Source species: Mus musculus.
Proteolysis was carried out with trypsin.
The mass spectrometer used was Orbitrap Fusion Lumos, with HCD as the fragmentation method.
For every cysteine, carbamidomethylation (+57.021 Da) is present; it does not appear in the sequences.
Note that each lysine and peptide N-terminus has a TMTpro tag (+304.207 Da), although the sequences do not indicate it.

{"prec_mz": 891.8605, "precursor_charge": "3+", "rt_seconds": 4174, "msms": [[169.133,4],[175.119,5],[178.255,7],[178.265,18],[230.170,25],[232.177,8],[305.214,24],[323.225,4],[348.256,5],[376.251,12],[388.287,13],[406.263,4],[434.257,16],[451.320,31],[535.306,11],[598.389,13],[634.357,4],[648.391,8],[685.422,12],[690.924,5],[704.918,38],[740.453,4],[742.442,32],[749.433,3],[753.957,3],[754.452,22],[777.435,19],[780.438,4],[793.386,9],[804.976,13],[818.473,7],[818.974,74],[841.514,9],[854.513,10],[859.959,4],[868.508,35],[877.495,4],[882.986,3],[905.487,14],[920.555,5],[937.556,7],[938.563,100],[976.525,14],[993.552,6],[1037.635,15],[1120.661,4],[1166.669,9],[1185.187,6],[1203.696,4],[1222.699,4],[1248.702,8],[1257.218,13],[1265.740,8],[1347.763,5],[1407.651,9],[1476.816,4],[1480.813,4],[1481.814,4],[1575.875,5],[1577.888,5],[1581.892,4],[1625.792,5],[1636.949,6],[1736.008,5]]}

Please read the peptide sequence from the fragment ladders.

At charge 3+, a precursor m/z of 891.8605 gives a neutral mass of 2672.560 Da.

For the y series, read from the C-terminus and start from water plus a proton (19.018):
y1 451.320: +432.302 = K(+304.21)
y2 598.389: +147.069 = F
y3 685.422: +87.033 = S
y4 742.442: +57.020 = G
y5 841.514: +99.072 = V
y6 938.563: +97.049 = P
y7 1037.635: +99.072 = V
y8 1166.669: +129.034 = E
y9 1265.740: +99.071 = V
Gap between the last y ion and the whole peptide (MH+): 1407.83 = residues not identified by this step

Reading the b ions from the N-terminus, with a proton (1.007) as the start:
b1 434.257: +433.250 = E with the terminal +304.21
b2 535.306: +101.049 = T
b3 648.391: +113.085 = L/I
b4 777.435: +129.044 = E
b5 905.487: +128.052 = Q
b6 976.525: +71.038 = A
b(n) 1636.949: +660.424 = residues not identified by this step
b(n) 1736.008: +99.059 = V

Between the cleavages of b 976.525 and y 1265.740, by the precursor mass: 432.31 = K(+304.21)

The peptide matched here is ETLEQAKVEVPVGSFK; its mass is calculated as 2672.557 Da. The steps do not tell L from I, so the letters chosen there are not shown by the ladders.

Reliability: 99%
Marked peaks: y1 = 451.320, y2 = 598.389, y3 = 685.422, y4 = 742.442, y5 = 841.514, y6 = 938.563, y7 = 1037.635, y8 = 1166.669, y9 = 1265.740, y15++ = 1120.661, b1 = 434.257, b2 = 535.306, b3 = 648.391, b4 = 777.435, b5 = 905.487, b6 = 976.525, b7++ = 704.918, b8++ = 754.452, b9 = 1636.949, b9++ = 818.974, b10 = 1736.008, b10++ = 868.508, y6-H2O = 920.555, a1 = 406.263, a4 = 749.433, a5 = 877.495, cleaved tag = 305.214